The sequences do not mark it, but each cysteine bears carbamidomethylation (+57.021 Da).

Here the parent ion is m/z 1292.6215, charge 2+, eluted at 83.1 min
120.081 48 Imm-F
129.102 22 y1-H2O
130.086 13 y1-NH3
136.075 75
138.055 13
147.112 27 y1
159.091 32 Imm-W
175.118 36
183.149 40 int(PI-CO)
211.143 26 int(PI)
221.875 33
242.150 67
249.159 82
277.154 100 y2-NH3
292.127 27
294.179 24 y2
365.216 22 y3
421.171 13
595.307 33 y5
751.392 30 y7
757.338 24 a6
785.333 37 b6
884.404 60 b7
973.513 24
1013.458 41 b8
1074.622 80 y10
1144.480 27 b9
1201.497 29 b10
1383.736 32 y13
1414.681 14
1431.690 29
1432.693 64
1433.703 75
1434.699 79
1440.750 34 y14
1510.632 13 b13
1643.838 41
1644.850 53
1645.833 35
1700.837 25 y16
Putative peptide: SSWWTHVEMGPPDPILGVTEAFK
Confidence: 99%
Elemental formula: C120H174N28O34S; Protein: Aspartate aminotransferase, mitochondrial (Got2, P05202); Residues: 30-52; Species: Mus musculus; Neutral mass: 2583.228 Da; Order not fixed by the main ion series: S1-H6, P11-D13, P14-L16, G17-V18, T19-E20

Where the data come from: Species sampled: Mus musculus. The peptides come from proteins digested with trypsin. These are HCD spectra acquired on Q Exactive HF.